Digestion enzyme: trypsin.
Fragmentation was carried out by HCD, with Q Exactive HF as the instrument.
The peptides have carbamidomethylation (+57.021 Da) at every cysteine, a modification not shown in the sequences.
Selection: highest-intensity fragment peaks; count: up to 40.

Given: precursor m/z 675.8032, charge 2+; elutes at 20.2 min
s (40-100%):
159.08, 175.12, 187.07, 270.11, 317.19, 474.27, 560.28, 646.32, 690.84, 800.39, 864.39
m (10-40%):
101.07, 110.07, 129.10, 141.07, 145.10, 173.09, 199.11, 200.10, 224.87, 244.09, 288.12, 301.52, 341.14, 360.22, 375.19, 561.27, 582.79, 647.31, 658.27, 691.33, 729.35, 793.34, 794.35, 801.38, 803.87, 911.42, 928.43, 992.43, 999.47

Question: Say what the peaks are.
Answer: 175.12: y1 +R; 375.19: y3 +AE; 474.27: y4 +V; 646.32: y6 +GD; 793.34: y7 +M[Oxidation]; 864.39: y8 +A; 992.43: y9 +Q; 187.07: b2 +DA; 288.12: b3 +T; 729.35: y7-CH4SO; 800.39: y8-CH4SO; 270.11: b3-H2O; 341.14: b4-H2O; 159.08: a2; 145.10: internal AT-CO; 173.09: internal AT; 200.10: internal AQ; 101.07: Q immonium

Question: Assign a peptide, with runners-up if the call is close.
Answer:
  DATAQAM[Oxidation]GDVAER 99%